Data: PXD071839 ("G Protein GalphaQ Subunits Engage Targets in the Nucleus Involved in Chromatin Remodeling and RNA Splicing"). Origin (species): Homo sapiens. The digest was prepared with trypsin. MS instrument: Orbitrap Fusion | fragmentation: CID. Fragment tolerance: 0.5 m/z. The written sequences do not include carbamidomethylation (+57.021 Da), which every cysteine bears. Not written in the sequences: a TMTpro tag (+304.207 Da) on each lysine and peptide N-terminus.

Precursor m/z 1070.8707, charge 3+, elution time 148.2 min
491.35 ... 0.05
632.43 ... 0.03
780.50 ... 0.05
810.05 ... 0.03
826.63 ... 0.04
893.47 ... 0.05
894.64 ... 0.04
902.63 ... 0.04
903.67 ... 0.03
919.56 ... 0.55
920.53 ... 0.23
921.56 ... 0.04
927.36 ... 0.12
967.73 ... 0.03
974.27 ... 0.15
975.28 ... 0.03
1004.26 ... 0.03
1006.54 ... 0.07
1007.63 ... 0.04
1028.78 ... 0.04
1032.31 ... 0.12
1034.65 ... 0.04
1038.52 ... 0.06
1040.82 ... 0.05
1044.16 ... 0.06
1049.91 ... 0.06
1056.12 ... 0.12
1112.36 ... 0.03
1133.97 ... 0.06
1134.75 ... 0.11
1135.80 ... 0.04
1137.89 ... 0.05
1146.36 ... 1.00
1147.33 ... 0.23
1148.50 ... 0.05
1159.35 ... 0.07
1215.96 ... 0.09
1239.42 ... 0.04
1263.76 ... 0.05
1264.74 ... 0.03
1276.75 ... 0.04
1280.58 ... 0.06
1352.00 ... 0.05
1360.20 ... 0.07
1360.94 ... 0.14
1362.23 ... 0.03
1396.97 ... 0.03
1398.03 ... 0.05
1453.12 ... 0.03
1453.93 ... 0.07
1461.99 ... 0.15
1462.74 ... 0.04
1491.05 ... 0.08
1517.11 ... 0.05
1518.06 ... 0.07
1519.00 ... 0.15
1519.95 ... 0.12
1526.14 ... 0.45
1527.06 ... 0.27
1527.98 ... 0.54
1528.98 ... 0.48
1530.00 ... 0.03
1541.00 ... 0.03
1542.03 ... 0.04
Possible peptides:
#1 WCELLQESAAVGREELDWTTNELR as its M+1 isotope - 0.65
#2 WCELLQ(deam)ESAAVGREELDWTTNELR - 0.25
The 1 Da shift has two readings: isotope or deamidation.
Protein match: Syntaxin-10 (STX10, O60499)
Protein's organism: Homo sapiens
Observed mass: 3209.590 Da (M+1 peak)
What each peak is (top candidate): b1 = 491.35, y5 = 632.43, b3 = 780.50, y13++ = 810.05, b4 = 893.47, y7 = 919.56, y7 isotope = 920.53, b14++ = 967.73, y17++ = 974.27, b5 = 1006.54, b5 isotope = 1007.63, b15++ = 1032.31, y8 = 1034.65, y18++ = 1038.52, b6 = 1134.75, b6 isotope = 1135.80, b17++ = 1146.36, y20++ = 1159.35, y21++ = 1215.96, b18++ = 1239.42, b7 = 1263.76, b7 isotope = 1264.74, y10 = 1276.75, y23++ = 1360.20, b22++ = 1461.99